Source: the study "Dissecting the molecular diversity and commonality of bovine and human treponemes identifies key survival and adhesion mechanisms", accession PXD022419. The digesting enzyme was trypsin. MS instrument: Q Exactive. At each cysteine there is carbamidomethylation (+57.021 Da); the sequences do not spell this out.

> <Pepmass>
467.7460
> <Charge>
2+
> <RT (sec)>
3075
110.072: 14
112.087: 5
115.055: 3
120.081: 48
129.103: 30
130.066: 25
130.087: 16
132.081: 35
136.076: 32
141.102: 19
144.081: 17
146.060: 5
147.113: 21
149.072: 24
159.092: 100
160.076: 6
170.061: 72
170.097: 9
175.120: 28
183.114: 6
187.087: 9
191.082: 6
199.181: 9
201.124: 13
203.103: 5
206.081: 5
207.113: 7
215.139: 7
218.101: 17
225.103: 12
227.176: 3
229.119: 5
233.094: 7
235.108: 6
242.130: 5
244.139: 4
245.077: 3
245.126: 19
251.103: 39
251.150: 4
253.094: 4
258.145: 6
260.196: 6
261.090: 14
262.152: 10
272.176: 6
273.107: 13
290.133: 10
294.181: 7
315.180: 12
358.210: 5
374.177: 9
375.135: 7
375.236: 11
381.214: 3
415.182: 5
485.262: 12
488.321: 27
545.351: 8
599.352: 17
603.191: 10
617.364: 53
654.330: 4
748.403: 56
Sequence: WMELISR
Est. probability: 0.99
Elemental formula: C42H67N11O11S
Measured neutral mass: 933.477 Da
Order not fixed by the main ion series: none
Ions assigned:
112.087	immonium R-NH3
159.092	immonium W
175.120	y1+
244.139	y2-H2O+
245.126	y2-NH3+
262.152	y2+
290.133	a2+
358.210	y3-NH3+
374.177	int(MEL)
375.236	y3+
488.321	y4+
599.352	y5-H2O+
617.364	y5+
748.403	y6+